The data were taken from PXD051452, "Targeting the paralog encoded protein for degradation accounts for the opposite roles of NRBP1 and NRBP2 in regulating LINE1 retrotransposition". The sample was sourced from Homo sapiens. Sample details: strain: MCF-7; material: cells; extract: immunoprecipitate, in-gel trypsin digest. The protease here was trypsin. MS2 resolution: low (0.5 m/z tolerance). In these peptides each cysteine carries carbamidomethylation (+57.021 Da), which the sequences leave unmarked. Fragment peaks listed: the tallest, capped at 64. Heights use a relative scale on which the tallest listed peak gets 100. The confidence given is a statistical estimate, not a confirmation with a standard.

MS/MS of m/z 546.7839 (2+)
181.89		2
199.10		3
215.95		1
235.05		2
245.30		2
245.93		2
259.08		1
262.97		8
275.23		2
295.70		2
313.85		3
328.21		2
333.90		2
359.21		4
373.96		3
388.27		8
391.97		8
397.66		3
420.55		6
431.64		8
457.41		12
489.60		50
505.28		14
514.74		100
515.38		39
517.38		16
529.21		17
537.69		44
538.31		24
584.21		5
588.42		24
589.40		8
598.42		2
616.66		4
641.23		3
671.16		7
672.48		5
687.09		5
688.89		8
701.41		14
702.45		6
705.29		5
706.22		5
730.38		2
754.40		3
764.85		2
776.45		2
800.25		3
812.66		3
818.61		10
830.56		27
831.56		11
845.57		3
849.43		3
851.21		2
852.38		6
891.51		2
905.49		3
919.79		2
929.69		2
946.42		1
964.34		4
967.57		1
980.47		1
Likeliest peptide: DM[+15.9949]EIAELKK
Confidence: firm
PTMs: oxidation on M2
Calculated monoisotopic mass: 1091.5533 Da
Mass error: -0.0 ppm
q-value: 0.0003
Protein match: Thyroid receptor-interacting protein 11 (TRIP11, Q15643)
Taxon: Homo sapiens
Order taken from the database: none
Annotation:
275.23: y2+
388.27: y3+
517.38: y4+
588.42: y5+
701.41: y6+
830.56: y7+
489.60: y8++
262.97: b2+
391.97: b3+
505.28: b4+
705.29: b6+
818.61: b7+
812.66: y7-H2O+
800.25: b7-H2O+
537.69: precursor-H2O++
589.40: y5+ 13C
702.45: y6+ 13C
831.56: y7+ 13C